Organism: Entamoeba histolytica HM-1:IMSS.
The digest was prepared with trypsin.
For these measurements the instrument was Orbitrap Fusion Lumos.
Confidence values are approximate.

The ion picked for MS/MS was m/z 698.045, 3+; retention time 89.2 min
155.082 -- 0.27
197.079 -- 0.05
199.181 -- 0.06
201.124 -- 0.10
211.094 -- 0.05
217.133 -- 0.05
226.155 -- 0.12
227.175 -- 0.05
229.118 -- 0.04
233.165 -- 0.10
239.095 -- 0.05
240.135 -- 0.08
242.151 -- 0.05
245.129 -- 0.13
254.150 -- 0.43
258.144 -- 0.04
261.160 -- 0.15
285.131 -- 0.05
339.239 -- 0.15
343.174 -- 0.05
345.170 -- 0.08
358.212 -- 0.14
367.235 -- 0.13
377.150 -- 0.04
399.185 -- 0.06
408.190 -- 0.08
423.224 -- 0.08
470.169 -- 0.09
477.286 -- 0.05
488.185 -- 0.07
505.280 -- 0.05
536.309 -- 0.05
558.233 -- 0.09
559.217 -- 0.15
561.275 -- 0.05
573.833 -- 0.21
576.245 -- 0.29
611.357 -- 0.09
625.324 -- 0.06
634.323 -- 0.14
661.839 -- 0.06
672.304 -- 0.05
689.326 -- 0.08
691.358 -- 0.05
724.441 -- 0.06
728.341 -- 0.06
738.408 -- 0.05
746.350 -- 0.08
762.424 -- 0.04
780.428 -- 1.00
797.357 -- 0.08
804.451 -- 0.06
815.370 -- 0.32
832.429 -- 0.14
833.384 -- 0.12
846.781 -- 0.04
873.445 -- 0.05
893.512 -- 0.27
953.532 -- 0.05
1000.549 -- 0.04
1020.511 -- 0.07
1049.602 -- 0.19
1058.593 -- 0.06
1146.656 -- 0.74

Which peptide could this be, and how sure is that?
QAASM[Oxidation]ALGSLPGVIPFLFEK
Posterior probability: 0.99

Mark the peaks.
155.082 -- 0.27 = PG internal
197.079 -- 0.05 = unassigned
199.181 -- 0.06 = unassigned
201.124 -- 0.10 = SL internal
211.094 -- 0.05 = unassigned
217.133 -- 0.05 = PF-CO internal
226.155 -- 0.12 = unassigned
227.175 -- 0.05 = unassigned
229.118 -- 0.04 = unassigned
233.165 -- 0.10 = FL-CO internal
239.095 -- 0.05 = unassigned
240.135 -- 0.08 = unassigned
242.151 -- 0.05 = ALG internal
245.129 -- 0.13 = PF internal
254.150 -- 0.43 = PGV internal
258.144 -- 0.04 = y2-H2O+
261.160 -- 0.15 = FL internal
285.131 -- 0.05 = unassigned
339.239 -- 0.15 = unassigned
343.174 -- 0.05 = unassigned
345.170 -- 0.08 = unassigned
358.212 -- 0.14 = IPF internal
367.235 -- 0.13 = LPGV internal
377.150 -- 0.04 = AASM[Oxidation] internal
399.185 -- 0.06 = unassigned
408.190 -- 0.08 = unassigned
423.224 -- 0.08 = y3+
470.169 -- 0.09 = unassigned
477.286 -- 0.05 = unassigned
488.185 -- 0.07 = b5-NH3+
505.280 -- 0.05 = PFLF internal
536.309 -- 0.05 = y4+
558.233 -- 0.09 = b6-H2O+
559.217 -- 0.15 = b6-NH3+
561.275 -- 0.05 = unassigned
573.833 -- 0.21 = y10++
576.245 -- 0.29 = b6+
611.357 -- 0.09 = PGVIPF internal
625.324 -- 0.06 = unassigned
634.323 -- 0.14 = PFLFE internal
661.839 -- 0.06 = unassigned
672.304 -- 0.05 = b7-NH3+
689.326 -- 0.08 = b7+
691.358 -- 0.05 = unassigned
724.441 -- 0.06 = unassigned
728.341 -- 0.06 = b8-H2O+
738.408 -- 0.05 = unassigned
746.350 -- 0.08 = b8+
762.424 -- 0.04 = y6-H2O+
780.428 -- 1.00 = y6+
797.357 -- 0.08 = unassigned
804.451 -- 0.06 = unassigned
815.370 -- 0.32 = b9-H2O+
832.429 -- 0.14 = unassigned
833.384 -- 0.12 = b9+
846.781 -- 0.04 = unassigned
873.445 -- 0.05 = unassigned
893.512 -- 0.27 = y7+
953.532 -- 0.05 = unassigned
1000.549 -- 0.04 = unassigned
1020.511 -- 0.07 = unassigned
1049.602 -- 0.19 = y9+
1058.593 -- 0.06 = unassigned
1146.656 -- 0.74 = y10+

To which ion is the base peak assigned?
The ion observed at m/z 780.428 is y6+. It represents the last 6 residues (PFLFEK), charge 1+.

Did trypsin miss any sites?
Zero.

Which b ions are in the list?
b6, b7, b8 and b9.